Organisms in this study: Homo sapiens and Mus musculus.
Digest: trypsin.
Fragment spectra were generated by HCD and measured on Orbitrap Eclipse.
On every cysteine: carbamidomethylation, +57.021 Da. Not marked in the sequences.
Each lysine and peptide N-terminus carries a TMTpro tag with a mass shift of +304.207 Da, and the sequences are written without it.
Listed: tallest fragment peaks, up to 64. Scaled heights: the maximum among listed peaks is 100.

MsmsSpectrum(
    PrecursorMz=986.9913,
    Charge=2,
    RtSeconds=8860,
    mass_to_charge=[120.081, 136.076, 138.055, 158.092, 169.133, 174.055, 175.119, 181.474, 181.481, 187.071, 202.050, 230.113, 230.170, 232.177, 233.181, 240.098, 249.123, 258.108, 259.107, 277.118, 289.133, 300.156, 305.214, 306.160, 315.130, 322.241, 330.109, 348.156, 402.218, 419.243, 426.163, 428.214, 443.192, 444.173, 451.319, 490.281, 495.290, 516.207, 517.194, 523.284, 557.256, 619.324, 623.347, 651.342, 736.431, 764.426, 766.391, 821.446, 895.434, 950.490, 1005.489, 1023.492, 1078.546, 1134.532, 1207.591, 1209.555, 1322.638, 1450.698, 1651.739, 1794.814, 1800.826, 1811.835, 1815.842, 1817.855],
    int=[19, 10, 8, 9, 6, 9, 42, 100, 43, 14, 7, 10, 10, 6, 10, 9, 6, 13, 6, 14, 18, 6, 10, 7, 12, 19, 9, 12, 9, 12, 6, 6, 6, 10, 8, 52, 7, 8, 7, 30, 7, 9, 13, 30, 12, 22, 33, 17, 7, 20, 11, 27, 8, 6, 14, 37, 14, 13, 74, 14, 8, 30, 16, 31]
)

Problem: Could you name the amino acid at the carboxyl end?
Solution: Arginine [R].

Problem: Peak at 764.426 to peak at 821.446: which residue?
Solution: Here the gap is 57.020, a match for glycine (G) with its residue mass of 57.021.

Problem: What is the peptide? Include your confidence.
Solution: W(diox)QIGEQEFEALMR - 90%

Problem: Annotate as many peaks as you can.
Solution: y4 at 490.281, y1 at 175.119, y10 at 1209.555, y6 at 766.391, b2 at 651.342, b1 at 523.284, y8 at 1023.492, b3 at 764.426, b5 at 950.490, immonium F at 120.081, y2-NH3 at 289.133, b4 at 821.446, EF internal at 277.118, b7 at 1207.591, y11 at 1322.638, GE internal at 187.071, y12 at 1450.698, a2 at 623.347, EQ internal at 258.108, GEQ internal at 315.130, FEA internal at 348.156, y3 at 419.243, a3 at 736.431, y8-H2O at 1005.489, GEQE internal at 444.173, EQ-CO internal at 230.113, whole tag at 305.214, EQ-H2O internal at 240.098, y1-NH3 at 158.092, y5 at 619.324, y3-NH3 at 402.218, b6 at 1078.546, y2 at 306.160, y7 at 895.434, a1 at 495.290, y9-H2O at 1134.532, IGE internal at 300.156, EF-CO internal at 249.123, QIGE internal at 428.214, EF-H2O internal at 259.107